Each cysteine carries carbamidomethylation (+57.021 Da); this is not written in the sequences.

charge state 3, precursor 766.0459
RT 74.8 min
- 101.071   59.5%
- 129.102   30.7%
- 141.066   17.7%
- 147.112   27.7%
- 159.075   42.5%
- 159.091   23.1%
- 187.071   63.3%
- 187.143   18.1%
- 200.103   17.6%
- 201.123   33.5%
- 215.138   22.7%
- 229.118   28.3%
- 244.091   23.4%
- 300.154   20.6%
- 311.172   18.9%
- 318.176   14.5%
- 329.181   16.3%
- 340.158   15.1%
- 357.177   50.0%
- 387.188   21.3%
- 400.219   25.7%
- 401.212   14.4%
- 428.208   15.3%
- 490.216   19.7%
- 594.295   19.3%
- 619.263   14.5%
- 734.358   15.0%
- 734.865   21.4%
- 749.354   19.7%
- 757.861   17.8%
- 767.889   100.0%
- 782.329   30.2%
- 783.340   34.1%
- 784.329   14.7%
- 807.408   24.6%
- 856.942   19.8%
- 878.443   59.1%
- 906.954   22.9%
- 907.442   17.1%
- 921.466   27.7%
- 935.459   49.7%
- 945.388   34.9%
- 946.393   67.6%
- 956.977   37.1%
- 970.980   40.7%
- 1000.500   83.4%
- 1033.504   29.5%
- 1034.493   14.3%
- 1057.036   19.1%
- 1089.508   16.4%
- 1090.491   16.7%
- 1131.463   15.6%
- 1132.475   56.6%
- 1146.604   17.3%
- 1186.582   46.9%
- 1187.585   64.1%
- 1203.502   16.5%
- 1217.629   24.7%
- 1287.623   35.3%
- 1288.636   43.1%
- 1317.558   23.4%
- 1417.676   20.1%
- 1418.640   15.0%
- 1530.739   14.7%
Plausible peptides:
  IDQAGGPGALETPDWDQAAQKK	0.90
Modified residues: none | Molecular formula: C99H154N28O35 | Calculated mass: 2295.1131 Da | Explained intensity: 28% | Bond coverage: 6 of 21 | Taxon: Rhizobium johnstonii | Neutral mass: 2295.116 Da
Assignments: 147.112 is y1+, 1186.582 is y10+, 1287.623 is y11+, 1034.493 is y20++, 229.118 is b2+, 357.177 is b3+, 428.208 is b4+, 129.102 is y1-H2O+, 749.354 is b9-H2O+, 201.123 is a2+, 329.181 is a3+, 400.219 is a4+, 101.071 is immonium Q, 159.091 is immonium W, 1187.585 is y10+ M+1, 1288.636 is y11+ M+1

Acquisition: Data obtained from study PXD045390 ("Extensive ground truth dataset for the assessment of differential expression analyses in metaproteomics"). Proteins were proteolysed with trypsin. Instrument = Orbitrap Exploris 480; fragmentation = HCD.